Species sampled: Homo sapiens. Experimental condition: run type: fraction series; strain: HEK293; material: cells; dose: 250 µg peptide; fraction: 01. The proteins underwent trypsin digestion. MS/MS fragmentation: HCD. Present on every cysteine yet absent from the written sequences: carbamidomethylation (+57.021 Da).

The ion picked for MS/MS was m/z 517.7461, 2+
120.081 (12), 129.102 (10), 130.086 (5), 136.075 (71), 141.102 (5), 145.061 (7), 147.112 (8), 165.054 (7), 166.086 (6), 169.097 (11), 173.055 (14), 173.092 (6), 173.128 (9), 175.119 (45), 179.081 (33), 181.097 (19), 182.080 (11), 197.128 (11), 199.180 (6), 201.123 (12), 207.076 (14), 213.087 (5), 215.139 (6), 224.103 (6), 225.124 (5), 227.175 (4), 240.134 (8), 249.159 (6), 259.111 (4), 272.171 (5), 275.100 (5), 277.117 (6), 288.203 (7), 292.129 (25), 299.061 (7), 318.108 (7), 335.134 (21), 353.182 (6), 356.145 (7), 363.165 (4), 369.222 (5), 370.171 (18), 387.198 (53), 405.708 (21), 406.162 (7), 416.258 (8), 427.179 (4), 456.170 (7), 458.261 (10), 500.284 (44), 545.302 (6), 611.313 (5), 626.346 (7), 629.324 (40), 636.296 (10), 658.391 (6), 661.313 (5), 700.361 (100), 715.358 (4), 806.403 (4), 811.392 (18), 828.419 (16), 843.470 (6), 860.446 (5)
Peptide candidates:
* [Carbamyl]-YQAEIPDR 0.99
Molecular formula: C44H67N13O16 | Monoisotopic mass: 1033.4829 Da | Intensity explained: 58% | Cleavages seen: 6 of 7 | From protein: Metastasis-associated protein MTA2 (MTA2, O94776) | Protein's organism: Homo sapiens | Neutral mass: 1033.478 Da | Residues whose order the peaks leave open: P6-D7
Peak identities: imm Y (136.08) | y(1) (175.12) | a(1) (179.08) | b(1) (207.08) | int(PD) (213.09) | b(2)-NH3 (318.11) | b(2) (335.13) | y(3)-NH3 (370.17) | y(3) (387.20) | y(7)-H2O++ (405.71) | y(4) (500.28) | y(5)-H2O (611.31) | y(5) (629.32) | y(6) (700.36) | y(7)-NH3 (811.39) | y(7) (828.42)